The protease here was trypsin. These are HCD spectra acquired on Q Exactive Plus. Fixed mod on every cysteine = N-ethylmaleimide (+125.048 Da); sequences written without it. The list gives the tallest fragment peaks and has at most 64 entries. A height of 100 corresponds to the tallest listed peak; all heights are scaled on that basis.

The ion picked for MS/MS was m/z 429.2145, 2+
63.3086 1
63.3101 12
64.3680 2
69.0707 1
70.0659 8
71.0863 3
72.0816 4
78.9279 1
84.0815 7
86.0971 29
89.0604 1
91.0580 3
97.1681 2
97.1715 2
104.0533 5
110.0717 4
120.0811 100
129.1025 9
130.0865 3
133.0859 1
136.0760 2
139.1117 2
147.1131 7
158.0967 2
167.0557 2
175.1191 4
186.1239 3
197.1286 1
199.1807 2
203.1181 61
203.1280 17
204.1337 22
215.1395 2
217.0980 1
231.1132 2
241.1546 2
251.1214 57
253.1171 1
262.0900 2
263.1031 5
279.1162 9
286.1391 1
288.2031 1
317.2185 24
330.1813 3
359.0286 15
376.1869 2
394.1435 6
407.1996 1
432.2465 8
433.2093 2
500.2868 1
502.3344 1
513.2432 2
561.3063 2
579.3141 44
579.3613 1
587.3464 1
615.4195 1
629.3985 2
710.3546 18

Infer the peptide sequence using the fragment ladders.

The precursor ion (m/z 429.2145, charge 2+) has a neutral mass of 856.414 Da.

y series, reading in from the C-terminus, initial value water plus a proton (19.018):
y1 147.1131: +128.0953 = K
y2 204.1337: +57.0206 = G
y3 317.2185: +113.0848 = L/I
y4 432.2465: +115.0280 = D
y5 579.3141: +147.0676 = F
y6 710.3546: +131.0405 = M
MH+ exceeds the last y ion by 147.07, corresponding to F

FMFDLGK, calculated mass 856.415 Da, is the peptide that was matched. The masses do not tell L from I, so that choice is not read from the ladders.

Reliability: almost certain
Fragment ions: immonium K-NH3 at 84.08, immonium L/I at 86.10, immonium M at 104.05, immonium F at 120.08, y1-H2O at 129.10, y1-NH3 at 130.09, y1 at 147.11, y2-H2O at 186.12, y2 at 204.13, a2 at 251.12, FD internal at 263.10, b2 at 279.12, DLG internal at 286.14, y3 at 317.22, FDL internal at 376.19, MFD internal at 394.14, y4 at 432.25, FDLG internal at 433.21, y5-H2O at 561.31, y5 at 579.31, y6 at 710.35